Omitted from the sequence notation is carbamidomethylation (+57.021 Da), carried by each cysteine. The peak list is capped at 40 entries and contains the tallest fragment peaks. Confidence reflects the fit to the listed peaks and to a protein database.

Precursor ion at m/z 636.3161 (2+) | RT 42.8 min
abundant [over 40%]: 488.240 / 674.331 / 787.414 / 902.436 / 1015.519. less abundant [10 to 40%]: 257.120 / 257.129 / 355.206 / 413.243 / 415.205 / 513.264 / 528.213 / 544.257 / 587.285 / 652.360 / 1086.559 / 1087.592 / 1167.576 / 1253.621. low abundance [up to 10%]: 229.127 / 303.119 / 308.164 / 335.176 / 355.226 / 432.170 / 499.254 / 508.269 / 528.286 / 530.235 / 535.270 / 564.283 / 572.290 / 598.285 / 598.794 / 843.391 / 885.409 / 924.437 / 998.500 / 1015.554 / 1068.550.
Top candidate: NAALDLWDEPK
Reliability: very strong, 99%
Chemical formula: C57H86N14O19 | Monoisotopic mass: 1270.6194 Da | Precursor error: -1.4 ppm | Share of listed intensity explained: 59% | Bonds covered: 5 of 10 | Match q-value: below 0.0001 | Observed mass: 1270.618 Da | Residues whose order the peaks leave open: N1-A2, L6-W7, D8-K11
Assignments: 488.240 y4, 787.414 y6, 902.436 y7, 1015.519 y8, 508.269 y8^2, 1086.559 y9, 257.129 b3, 355.206 y3-18, 885.409 y7-17, 998.500 y8-17, 499.254 y8-18^2, 1068.550 y9-18, 535.270 y9-17^2, 413.243 internal-ALDL, 415.205 internal-DLW, 528.213 internal-WDEP, 528.286 internal-LDLW

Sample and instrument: Species: Arabidopsis thaliana. Sample details: material: seedlings; time: 10 days; extract: anti-GFP immunoprecipitation. Digestion protease: trypsin. Data were collected with CID fragmentation on timsTOF Pro.